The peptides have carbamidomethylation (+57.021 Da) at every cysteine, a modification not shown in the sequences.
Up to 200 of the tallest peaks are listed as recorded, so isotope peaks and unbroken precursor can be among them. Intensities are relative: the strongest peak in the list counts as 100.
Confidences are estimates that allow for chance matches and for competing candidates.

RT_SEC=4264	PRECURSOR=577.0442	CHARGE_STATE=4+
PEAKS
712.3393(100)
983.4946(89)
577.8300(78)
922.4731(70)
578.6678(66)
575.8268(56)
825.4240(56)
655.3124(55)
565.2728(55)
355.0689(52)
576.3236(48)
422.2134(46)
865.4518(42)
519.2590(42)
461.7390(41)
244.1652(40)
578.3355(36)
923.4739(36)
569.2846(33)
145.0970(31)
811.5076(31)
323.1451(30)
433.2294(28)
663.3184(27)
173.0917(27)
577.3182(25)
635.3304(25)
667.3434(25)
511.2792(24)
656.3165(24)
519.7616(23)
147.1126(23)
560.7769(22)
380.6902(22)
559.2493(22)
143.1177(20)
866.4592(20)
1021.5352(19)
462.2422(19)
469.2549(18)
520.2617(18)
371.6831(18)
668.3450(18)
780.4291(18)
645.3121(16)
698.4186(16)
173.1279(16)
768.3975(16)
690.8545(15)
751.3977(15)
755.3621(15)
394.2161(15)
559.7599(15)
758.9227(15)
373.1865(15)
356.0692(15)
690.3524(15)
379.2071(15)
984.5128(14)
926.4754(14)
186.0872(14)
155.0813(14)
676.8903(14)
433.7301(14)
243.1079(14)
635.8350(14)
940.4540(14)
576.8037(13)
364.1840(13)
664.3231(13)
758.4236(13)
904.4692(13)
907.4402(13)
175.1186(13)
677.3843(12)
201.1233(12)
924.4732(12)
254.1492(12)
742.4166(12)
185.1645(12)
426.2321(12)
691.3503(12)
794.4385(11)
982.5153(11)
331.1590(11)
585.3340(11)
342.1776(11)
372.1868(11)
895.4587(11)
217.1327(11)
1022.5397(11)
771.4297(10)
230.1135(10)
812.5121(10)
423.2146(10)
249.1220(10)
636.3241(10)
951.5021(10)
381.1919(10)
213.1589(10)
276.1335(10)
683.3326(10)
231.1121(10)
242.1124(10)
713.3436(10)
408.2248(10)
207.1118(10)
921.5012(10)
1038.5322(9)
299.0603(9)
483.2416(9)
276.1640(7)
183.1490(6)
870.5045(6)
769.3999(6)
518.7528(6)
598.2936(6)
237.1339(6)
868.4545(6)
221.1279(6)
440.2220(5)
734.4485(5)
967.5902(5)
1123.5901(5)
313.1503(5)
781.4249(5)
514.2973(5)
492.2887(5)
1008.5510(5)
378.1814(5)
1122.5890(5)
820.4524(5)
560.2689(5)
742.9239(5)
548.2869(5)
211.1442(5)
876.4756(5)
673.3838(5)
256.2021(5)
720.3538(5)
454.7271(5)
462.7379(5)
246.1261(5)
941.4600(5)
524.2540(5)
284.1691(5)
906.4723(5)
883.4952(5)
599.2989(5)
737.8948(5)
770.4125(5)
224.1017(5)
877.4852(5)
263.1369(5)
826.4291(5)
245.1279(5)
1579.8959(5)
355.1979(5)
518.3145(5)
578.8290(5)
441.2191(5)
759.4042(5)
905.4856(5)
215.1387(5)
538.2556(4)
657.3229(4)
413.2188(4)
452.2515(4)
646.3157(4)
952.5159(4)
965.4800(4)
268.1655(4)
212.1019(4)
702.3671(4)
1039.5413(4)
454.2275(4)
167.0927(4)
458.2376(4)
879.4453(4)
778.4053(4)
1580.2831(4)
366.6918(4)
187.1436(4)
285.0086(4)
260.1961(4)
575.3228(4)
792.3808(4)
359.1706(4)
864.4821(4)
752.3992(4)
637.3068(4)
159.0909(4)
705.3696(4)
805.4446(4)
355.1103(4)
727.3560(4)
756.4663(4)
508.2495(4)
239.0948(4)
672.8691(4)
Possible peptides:
1) GQHVPGSPFQFTVGPLGEGGAHK as its M+1 isotope [fairly confident, 90%]
Molecular formula: C104H154N30O30 | Explained intensity: 35% | Observed mass: 2304.148 Da (M+1 peak)
Peak labels:
- 922.4731: y10+
- 825.4240: b16++
- 655.3124: y7+
- 422.2134: b4+
- 865.4518: y9+
- 461.7390: y10++
- 923.4739: y10+ M+1
- 323.1451: b3+
- 433.2294: y9++
- 663.3184: b7+
- 635.3304: y13++
- 511.2792: y11++
- 656.3165: y7+ M+1
- 147.1126: y1+
- 380.6902: b8++
- 866.4592: y9+ M+1
- 1021.5352: y11+
- 462.2422: internal-QHVP
- 469.2549: y5+
- 371.6831: b8-H2O++
- 645.3121: b7-H2O+
- 768.3975: y8+
- 690.8545: y14-NH3++
- 394.2161: y4-H2O+
- 373.1865: internal-PFQ
- 690.3524: y14-H2O++
- 186.0872: b2+
- 433.7301: y9++ M+1
- 635.8350: y13++ M+1
- 664.3231: b7+ M+1
- 904.4692: y10-H2O+
- 907.4402: b9+
- 924.4732: y10+ M+2
- 254.1492: internal-VPG
- 691.3503: y14-NH3++ M+1
- 372.1868: b8-H2O++ M+1
- 1022.5397: y11+ M+1
- 423.2146: b4+ M+1
- 381.1919: b8++ M+1
- 683.3326: b13-NH3++
- 242.1124: internal-PGS
- 769.3999: y8+ M+1
- 598.2936: y6+
- 1123.5901: y12+ M+1
- 1122.5890: y12+
- 720.3538: b14++
- 454.7271: b9++ M+1
- 284.1691: y2+
- 599.2989: y6+ M+1
- 224.1017: internal-PGS-H2O
- 355.1979: internal-TVGP
- 657.3229: y7+ M+2
- 646.3157: b7-H2O+ M+1
- 268.1655: internal-GPL
- 454.2275: b9++
- 879.4453: a9+
- 637.3068: y7-H2O+

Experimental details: The sample under study is from Homo sapiens. Sample details: strain: NB4; material: cells; medium: RPMI-1640; method: label-free nanoLC-MS/MS, Q Exactive, Top10 HCD. Digestion was done with trypsin. These are HCD spectra.